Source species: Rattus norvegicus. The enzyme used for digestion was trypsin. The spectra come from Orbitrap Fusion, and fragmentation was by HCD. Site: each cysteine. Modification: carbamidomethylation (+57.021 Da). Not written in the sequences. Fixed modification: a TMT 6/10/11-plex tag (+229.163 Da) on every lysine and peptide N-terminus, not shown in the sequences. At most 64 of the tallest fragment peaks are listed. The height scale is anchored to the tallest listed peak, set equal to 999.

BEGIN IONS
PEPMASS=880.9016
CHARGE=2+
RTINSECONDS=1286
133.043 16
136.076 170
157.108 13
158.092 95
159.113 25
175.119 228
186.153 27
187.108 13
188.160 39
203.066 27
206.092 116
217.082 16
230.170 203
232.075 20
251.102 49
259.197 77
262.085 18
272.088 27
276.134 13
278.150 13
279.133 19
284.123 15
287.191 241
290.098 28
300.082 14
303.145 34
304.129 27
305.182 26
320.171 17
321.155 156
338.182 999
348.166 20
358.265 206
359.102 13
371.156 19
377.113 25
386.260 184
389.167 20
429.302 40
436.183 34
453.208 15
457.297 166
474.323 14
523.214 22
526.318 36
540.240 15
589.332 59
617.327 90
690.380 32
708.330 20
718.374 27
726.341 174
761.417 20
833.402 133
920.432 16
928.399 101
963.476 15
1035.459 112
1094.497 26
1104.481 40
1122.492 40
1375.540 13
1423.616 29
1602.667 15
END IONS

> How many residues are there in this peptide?
Residues: 14.

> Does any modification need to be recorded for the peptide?
No, none.

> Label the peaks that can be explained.
y1 = 175.119 | y2 = 338.182 | y3 = 453.208 | y4 = 540.240 | y6 = 726.341 | y8 = 928.399 | y12 = 1375.540 | b1 = 287.191 | b2 = 386.260 | b3 = 457.297 | b4 = 617.327 | b5 = 718.374 | b6 = 833.402 | b7 = 920.432 | b8 = 1035.459 | b9 = 1122.492 | b12 = 1423.616 | y1-H2O = 157.108 | y1-NH3 = 158.092 | y2-H2O = 320.171 | y2-NH3 = 321.155 | y3-NH3 = 436.183 | y4-NH3 = 523.214 | y6-H2O = 708.330 | b9-H2O = 1104.481 | a1 = 259.197 | a2 = 358.265 | a3 = 429.302 | a4 = 589.332 | a5 = 690.380 | a9 = 1094.497 | SV-CO internal = 159.113 | SV internal = 187.108 | DS internal = 203.066 | TD internal = 217.082 | AC internal = 232.075 | CT internal = 262.085 | SDS-H2O internal = 272.088 | SDS internal = 290.098 | CTD-H2O internal = 359.102 | CTD internal = 377.113 | SDSV internal = 389.167 | imm. C(cam) = 133.043 | imm. Y = 136.076 | cleaved tag = 230.170

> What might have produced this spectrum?
GVACTDSDSVSDYR
Conf.: 0.99

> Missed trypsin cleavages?
No, none.

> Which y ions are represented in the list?
y1, y2, y3, y4, y6, y8 and y12.

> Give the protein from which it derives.
Similar to CG31653-PA, isoform CRA_a (Bltp3b, A6IFS5), residues 1000 to 1013.

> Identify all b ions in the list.
b1, b2, b3, b4, b5, b6, b7, b8, b9 and b12.